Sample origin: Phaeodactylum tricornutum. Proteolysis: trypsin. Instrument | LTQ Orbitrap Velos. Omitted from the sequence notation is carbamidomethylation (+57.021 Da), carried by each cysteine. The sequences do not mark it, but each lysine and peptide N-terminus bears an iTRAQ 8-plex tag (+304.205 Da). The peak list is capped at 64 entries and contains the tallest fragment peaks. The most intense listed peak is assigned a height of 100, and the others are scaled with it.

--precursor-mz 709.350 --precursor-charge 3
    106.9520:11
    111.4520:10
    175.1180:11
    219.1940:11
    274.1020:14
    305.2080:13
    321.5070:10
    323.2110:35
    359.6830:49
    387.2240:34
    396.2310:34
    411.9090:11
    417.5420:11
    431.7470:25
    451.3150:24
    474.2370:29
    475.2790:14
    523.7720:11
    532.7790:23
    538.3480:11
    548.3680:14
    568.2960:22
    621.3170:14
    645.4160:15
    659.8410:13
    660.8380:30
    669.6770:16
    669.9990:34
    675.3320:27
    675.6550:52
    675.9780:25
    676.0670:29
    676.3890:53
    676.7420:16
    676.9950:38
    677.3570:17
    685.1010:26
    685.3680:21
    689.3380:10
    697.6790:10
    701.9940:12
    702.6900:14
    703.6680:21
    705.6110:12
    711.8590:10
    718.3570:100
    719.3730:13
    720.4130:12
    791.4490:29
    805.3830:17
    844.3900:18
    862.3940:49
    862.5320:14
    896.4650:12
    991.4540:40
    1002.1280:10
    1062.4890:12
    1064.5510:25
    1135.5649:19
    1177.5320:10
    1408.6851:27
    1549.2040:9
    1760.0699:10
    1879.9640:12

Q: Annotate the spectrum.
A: 175.1180 = y1 +R | 474.2370 = y6 | 621.3170 = y7 +F | 718.3570 = y8 +P | 359.6830 = y8++ | 805.3830 = y9 +S | 991.4540 = y11 +EG | 1062.4890 = y12 +A | 1177.5320 = y13 +D | 720.4130 = b5 | 791.4490 = b6 +A | 1064.5510 = b9 +ASD | 1135.5649 = b10 +A | 1408.6851 = b13 +EGS | 844.3900 = y10-H2O | 703.6680 = p-NH3+++ | 274.1020 = ASD internal | 305.2080 = whole tag

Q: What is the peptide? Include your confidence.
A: GLGTSAASDAEGSPFGGAGGR (high, 99%)

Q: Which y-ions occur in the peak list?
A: y1, y6, y7, y8, y9, y11, y12 and y13.

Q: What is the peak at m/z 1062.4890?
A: m/z 1062.4890 = y12; the last 12 residues (AEGSPFGGAGGR), charge 1+.

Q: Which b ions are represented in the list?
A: b5, b6, b9, b10 and b13.

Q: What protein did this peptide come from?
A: Molecular chaperone DnaJ (PTTT1_LOCUS7424, A0A8J9S3G5), residues 139 to 159.